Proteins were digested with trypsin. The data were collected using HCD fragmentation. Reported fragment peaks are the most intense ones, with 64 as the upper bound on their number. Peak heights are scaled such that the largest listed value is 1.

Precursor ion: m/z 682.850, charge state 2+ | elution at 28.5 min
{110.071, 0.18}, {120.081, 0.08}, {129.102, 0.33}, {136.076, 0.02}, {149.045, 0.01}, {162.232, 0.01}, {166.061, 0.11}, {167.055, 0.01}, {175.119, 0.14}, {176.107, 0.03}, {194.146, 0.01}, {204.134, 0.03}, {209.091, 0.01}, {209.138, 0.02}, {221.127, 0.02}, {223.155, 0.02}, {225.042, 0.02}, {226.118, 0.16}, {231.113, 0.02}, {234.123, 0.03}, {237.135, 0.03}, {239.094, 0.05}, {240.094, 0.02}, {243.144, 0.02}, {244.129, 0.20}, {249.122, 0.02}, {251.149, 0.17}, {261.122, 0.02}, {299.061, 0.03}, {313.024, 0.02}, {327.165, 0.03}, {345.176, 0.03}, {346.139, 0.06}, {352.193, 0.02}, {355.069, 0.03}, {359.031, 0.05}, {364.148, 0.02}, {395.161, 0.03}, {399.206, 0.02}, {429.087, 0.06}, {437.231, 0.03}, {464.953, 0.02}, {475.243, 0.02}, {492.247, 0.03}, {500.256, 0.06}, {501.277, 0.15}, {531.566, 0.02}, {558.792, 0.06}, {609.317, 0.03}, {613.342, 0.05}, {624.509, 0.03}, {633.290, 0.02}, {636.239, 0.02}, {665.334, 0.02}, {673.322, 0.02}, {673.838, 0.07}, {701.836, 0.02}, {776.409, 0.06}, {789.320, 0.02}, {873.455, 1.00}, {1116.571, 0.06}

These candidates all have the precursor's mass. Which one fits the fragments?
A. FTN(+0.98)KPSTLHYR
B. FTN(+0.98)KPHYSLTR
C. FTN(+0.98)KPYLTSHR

Which one? C, FTN(+0.98)KPYLTSHR.

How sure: 0.99
Peak assignments: y_7 873.455; internal N(+0.98)K 244.129; immonium H 110.071; y_8++ 501.277; y_1 175.119; immonium F 120.081; prec-H2O++ 673.838; y_9 1116.571; y_4 500.256; y_6 776.409; b_3-H2O 346.139; y_9++ 558.792; y_5 613.342; internal TN(+0.98)K-H2O 327.165; y_7++ 437.231; internal TN(+0.98)K 345.176; y_10++ 609.317; b_4 492.247; b_3 364.148; y_3 399.206; b_2-H2O 231.113; b_2 249.122; a_2 221.127; internal PY 261.122; b_8-NH3++ 475.243; immonium Y 136.076